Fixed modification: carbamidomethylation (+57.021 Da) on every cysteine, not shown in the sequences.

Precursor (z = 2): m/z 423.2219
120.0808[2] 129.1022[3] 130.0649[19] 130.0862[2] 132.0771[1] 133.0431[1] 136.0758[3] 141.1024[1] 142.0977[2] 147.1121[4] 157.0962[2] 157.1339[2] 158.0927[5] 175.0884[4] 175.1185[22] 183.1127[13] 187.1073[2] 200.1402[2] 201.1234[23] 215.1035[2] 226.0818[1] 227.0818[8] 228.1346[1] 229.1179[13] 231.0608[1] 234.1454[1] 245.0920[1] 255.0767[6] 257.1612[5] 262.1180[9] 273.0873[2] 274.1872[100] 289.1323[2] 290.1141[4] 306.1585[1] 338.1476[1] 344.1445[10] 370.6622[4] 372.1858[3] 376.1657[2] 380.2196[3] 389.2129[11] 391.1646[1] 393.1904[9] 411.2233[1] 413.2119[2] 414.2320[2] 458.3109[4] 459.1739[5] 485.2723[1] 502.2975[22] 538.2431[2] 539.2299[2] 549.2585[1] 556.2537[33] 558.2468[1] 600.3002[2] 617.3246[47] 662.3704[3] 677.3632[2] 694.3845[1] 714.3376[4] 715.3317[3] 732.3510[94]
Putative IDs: {"IDDIDVR": "99%"}
Modified residues: none
Calculated mass: 844.4290 Da
Bond coverage: 6 of 6
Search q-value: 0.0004
Measured neutral mass: 844.429 Da
Termini: one end was not made by the enzyme
Order taken from the database: none
Fragment ions: 158.0927 y1-17; 175.1185 y1; 187.1073 int. DV-28; 201.1234 a2; 215.1035 int. DV; 229.1179 b2; 231.0608 int. DD; 257.1612 y2-17; 274.1872 y2; 344.1445 b3; 372.1858 y3-17; 389.2129 y3; 459.1739 int. DDID; 485.2723 y4-17; 502.2975 y4; 600.3002 y5-17; 617.3246 y5; 714.3376 y6-18; 732.3510 y6

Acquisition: The sample was taken from Homo sapiens. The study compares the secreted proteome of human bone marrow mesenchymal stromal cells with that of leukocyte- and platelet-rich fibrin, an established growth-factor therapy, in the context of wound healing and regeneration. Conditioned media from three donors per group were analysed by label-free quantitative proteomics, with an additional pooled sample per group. Sample conditions: material: L-PRF conditioned medium; extract: conditioned medium, 3 kDa ultrafiltration. Proteins were cut into peptides with trypsin. Data were collected with HCD fragmentation on LTQ Orbitrap Elite.